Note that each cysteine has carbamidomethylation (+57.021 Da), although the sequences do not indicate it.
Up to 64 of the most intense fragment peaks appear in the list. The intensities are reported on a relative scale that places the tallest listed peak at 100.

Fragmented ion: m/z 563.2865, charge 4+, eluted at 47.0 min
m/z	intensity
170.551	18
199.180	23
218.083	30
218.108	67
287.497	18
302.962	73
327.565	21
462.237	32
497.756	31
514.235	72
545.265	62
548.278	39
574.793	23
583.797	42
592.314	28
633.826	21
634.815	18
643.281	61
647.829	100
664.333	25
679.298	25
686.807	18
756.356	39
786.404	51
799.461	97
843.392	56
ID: RVSSDLQHATAQLSLEHRDS [0.99]
Modifications: none
Molecular formula: C92H152N32O34
Theoretical neutral mass: 2249.1149 Da
Error: +0.9 ppm
Explained intensity: 58%
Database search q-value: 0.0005
Protein match: ETS domain-containing transcription factor ERF (ERF, P50548)
Protein positions: 529-548
Taxon: Homo sapiens
Observed mass: 2249.117 Da
Order not shown by the fragments: R1-D5, L6-Q7, H17-S20
Fragment matches:
  462.24 b8++
  497.76 b9++
  514.24 y4
  545.27 b5
  548.28 b10++
  574.79 b11-H2O++
  583.80 b11++
  643.28 y5
  647.83 b12++
  664.33 y12++
  756.36 y6
  786.40 b7
  843.39 y7

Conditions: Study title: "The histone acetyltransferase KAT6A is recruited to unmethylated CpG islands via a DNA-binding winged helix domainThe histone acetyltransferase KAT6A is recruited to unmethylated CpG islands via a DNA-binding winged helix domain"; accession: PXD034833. Sample source (organism): Homo sapiens. Affinity purification–mass spectrometry to identify interaction partners of the histone acetyltransferase KAT6A. FLAG-HA-tagged wild-type KAT6A, a winged helix WH1 KQ-AA DNA-binding mutant and a FLAG-HA-GFP control were stably expressed in HEK293 cells and immunoprecipitated, in biological triplicates. Conditions of this sample: strain: HEK293; material: cells; extract: FLAG immunoprecipitation. Digestion enzyme: trypsin. Instrument used: Q Exactive HF. Fragmentation used: HCD.